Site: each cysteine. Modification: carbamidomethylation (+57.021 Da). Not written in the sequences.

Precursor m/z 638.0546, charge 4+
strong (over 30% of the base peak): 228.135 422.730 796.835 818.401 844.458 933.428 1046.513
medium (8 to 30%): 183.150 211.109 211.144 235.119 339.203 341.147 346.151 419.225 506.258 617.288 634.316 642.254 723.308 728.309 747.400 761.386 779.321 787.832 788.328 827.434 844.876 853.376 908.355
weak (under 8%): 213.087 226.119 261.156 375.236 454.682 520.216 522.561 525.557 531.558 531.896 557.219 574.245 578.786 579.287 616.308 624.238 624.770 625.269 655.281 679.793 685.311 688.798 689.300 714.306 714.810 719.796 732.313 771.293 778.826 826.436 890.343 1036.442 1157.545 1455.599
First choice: HPEYDHEKPDQSEIPLQSGTNK [0.99]
Formula: C109H165N31O40
Intensity explained: 63%
Bonds covered: 14 of 21
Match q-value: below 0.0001
Order not fixed by the main ion series: H1-P2, E3-D5, H6-E7, P9-D10, G19-T20, N21-K22
Labelled peaks:
844.46  y8
422.73  y8++
796.84  b13++
506.26  y5
235.12  b2
788.33  b13-NH3++
634.32  y6
787.83  b13-H2O++
183.15  internal-IP-CO
747.40  y7
617.29  y6-NH3
339.20  internal-PLQ
853.38  b14++
211.14  internal-IP
419.23  y4
346.15  b8+++
341.15  internal-PDQ
642.25  b5
827.43  y8-NH3
723.31  b12-H2O++
908.36  b7
261.16  y2
616.31  y6-H2O
557.22  internal-PDQSE
771.29  internal-PEYDHE
826.44  y8-H2O
213.09  internal-PD
890.34  b7-H2O
732.31  b12++
531.90  b13+++ isotope
624.24  b5-H2O
1036.44  b8
625.27  b10++ isotope
689.30  b11++ isotope
624.77  b10++
679.79  b11-H2O++
531.56  b13+++
454.68  b7++
688.80  b11++
Apparently also in the isolation window: VQIDGPSSDVTR/2 at m/z 637.32, with b2 228.14, y3 375.24, y8 818.40, y9 933.43, y10 1046.51

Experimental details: Proteins were proteolysed with trypsin. Fragmentation technique: HCD.